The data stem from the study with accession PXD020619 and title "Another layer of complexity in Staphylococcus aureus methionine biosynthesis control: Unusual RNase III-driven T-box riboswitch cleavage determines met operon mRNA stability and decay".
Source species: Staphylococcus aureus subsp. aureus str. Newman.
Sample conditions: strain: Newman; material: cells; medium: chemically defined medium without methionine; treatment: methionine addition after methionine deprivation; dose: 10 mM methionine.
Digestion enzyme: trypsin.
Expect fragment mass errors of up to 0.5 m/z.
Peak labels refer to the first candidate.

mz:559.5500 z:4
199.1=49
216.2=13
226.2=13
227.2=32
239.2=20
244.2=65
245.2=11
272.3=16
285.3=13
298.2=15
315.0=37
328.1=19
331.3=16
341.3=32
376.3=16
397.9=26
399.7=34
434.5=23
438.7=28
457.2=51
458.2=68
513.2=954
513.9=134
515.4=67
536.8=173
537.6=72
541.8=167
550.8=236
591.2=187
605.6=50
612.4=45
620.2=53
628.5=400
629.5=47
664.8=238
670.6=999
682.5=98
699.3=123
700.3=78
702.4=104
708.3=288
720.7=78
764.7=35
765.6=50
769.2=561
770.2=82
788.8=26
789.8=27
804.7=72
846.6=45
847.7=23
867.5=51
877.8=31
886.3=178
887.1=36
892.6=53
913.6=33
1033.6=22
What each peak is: y2 244.2, y14++ 720.7, y15++ 769.2, y15+++ 513.2, y16++ 804.7, y16+++ 536.8, b2 216.2, b5 515.4, b7 699.3, b9 867.5, b13++ 612.4, b20+++ 664.8, y2-NH3 227.2, y11-H2O++ or y11-NH3++ 591.2, y12++ or b6 628.5
Peptide call: [Carbamidomethyl]-TGIDALAPALGSVHGPYKGEPK
Reliability: 0.35
Precursor neutral mass: 2234.171 Da